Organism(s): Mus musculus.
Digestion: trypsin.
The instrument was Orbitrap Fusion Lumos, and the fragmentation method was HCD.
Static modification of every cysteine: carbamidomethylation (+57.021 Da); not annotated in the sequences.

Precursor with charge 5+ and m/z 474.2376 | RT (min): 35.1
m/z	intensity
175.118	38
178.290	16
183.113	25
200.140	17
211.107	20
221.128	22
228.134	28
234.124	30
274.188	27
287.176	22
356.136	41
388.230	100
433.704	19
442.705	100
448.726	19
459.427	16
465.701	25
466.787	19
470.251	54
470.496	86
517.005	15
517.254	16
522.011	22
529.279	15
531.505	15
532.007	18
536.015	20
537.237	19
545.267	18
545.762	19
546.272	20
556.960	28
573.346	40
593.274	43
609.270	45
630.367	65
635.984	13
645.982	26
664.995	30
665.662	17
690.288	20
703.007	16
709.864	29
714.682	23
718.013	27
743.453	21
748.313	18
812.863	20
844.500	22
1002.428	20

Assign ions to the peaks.
175.12 (y1+ +R), 274.19 (y2+ +V), 388.23 (y3+ +N), 630.37 (y4+ +K(+114.04)), 743.45 (y5+ +I), 844.50 (y6+ +T), 635.98 (y15+++), 665.00 (y16+++ +S), 228.13 (b2+ +LN), 812.86 (b14++), 211.11 (b2-NH3+), 200.14 (a2+)

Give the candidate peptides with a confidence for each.
LNFSHGTHEYHAETIK(+114.04)NVR (0.99)

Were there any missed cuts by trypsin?
No.

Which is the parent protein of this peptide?
Pyruvate kinase PKM (Pkm, P52480), residues 74 to 92.